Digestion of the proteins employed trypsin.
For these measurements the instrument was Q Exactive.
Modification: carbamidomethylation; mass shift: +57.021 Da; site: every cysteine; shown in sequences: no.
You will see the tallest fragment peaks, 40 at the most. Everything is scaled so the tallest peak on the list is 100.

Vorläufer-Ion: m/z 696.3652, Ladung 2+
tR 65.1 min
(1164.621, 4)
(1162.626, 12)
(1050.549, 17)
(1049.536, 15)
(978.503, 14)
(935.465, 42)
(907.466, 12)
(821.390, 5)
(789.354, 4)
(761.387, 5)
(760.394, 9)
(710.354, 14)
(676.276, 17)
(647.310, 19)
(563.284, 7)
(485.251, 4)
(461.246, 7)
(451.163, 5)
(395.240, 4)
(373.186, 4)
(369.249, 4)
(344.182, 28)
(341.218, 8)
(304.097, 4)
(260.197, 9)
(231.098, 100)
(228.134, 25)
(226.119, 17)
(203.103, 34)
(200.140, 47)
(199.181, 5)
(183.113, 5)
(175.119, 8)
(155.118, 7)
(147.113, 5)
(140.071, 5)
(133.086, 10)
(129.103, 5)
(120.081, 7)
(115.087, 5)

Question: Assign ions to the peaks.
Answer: 120.081 = imm. F; 129.103 = y1-H2O; 147.113 = y1; 203.103 = a2; 226.119 = int(PQ); 231.098 = b2; 260.197 = y2; 304.097 = int(GMD); 344.182 = b3; 373.186 = int(PQF); 451.163 = int(FGMD); 563.284 = y5; 676.276 = int(PQFGMD); 710.354 = y6; 821.390 = y7-NH3; 935.465 = y8

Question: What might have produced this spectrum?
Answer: TELLPQFGMDLK [near certain]
Further peaks fit a co-eluting peptide: NIIAAFIGESQAR/2 at m/z 695.38, with 175.119 = y1; 228.134 = b2; 341.218 = b3; 461.246 = y4; 647.310 = y6; 760.394 = y7; 907.466 = y8; 978.503 = y9; 1049.536 = y10; 1162.626 = y11